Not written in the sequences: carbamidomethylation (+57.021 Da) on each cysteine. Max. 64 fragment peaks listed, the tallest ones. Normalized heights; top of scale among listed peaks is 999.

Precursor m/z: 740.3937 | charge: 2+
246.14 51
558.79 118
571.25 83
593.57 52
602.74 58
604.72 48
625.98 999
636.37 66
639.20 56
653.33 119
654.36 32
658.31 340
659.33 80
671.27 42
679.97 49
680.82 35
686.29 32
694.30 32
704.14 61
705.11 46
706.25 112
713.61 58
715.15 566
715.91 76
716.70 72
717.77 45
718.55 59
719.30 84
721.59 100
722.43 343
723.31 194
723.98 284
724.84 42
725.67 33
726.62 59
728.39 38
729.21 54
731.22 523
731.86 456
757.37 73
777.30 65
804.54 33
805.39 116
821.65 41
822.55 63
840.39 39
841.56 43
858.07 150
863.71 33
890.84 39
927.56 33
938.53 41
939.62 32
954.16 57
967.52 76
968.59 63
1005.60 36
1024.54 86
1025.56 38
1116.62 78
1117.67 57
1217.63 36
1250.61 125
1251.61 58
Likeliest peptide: QTPEGPIVSPLDAR
Match probability: 99%
Modifications: none
Formula: C64H106N18O22
Matched intensity: 39%
Bond coverage: 7 of 13
Neutral mass: 1478.773 Da
Order not shown by the fragments: Q1-T2, P3-E4, P6-I7, P10-D12, A13-R14
Peak identities:
246.14: y2
571.25: y5
625.98: y12++
658.31: y6
659.33: y6 isotope
706.25: b7-NH3
731.22: p-H2O++
757.37: y7
805.39: b8-NH3
967.52: y9
1024.54: y10
1025.56: y10 isotope
1217.63: b12-NH3
1250.61: y12
1251.61: y12 isotope

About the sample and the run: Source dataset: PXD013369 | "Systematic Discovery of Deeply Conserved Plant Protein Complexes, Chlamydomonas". Sample source (organism): Chlamydomonas reinhardtii. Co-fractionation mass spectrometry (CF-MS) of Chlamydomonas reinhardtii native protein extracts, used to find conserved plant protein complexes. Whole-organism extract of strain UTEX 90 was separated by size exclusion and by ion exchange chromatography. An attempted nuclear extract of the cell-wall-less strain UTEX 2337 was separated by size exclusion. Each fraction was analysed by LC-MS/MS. Experimental condition: run type: fraction series; strain: UTEX 2337 (cell wall-less); material: whole cells; extract: nuclear extract (CelLytic PN kit); method: size exclusion fractionation (BioSep-SEC-s4000), Orbitrap Fusion; fraction: 14. Proteins were subjected to digestion with trypsin. MS2 resolution: low (0.5 m/z tolerance).